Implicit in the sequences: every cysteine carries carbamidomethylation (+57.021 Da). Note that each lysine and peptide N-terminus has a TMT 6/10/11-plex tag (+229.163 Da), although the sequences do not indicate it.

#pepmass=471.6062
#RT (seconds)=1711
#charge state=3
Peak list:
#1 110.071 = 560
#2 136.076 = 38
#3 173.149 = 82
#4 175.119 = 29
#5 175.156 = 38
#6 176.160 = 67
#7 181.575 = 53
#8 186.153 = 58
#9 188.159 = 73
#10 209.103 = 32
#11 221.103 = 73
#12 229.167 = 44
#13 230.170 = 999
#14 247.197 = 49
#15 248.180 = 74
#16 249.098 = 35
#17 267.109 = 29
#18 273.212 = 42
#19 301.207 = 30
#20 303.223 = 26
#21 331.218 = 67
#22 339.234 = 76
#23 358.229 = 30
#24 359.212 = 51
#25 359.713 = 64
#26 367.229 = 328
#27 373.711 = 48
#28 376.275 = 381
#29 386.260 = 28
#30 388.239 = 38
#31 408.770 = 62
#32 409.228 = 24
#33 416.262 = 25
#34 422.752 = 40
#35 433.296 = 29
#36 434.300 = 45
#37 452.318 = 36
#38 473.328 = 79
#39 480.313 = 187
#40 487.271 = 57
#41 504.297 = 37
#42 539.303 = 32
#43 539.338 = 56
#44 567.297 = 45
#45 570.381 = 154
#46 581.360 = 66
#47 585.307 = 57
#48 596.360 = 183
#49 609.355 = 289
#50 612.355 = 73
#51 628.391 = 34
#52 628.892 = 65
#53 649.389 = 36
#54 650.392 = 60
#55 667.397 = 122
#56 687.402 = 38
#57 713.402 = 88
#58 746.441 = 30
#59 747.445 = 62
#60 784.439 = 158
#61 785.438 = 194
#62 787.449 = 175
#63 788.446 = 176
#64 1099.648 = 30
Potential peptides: {"HLEHAGYK": "99%"}
Molecular formula: C59[13C]8H103N15[15N]2O16
Theoretical neutral mass: 1411.7978 Da
Error: -0.7 ppm
Bonds covered: 7 of 7
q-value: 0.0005
Species: Mus musculus
Peak assignments: y1 (376.275), y2 (539.338), y3 (596.360), y4 (667.397), b1 (367.229), b2 (480.313), b3 (609.355), b4++ (373.711), b5++ (409.228), y4-H2O (649.389), a1 (339.234), a2 (452.318), a3 (581.360), immonium H (110.071), immonium Y (136.076), intact tag (230.170)

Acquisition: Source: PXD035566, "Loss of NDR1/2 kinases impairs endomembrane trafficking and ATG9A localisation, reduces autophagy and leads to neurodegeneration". The origin of the sample is Mus musculus. Conditions of this sample: strain: C57BL/6J background; material: hippocampus; time: postnatal day 20; extract: total proteome (phospho-enrichment flow-through), high-pH reversed-phase fraction; tmt mix: 5 control and 5 Ndr1/2 double knockout hippocampi; fraction: high-pH fraction 4. Proteins were cut into peptides with trypsin. Instrument: Orbitrap Eclipse (fragmentation by HCD).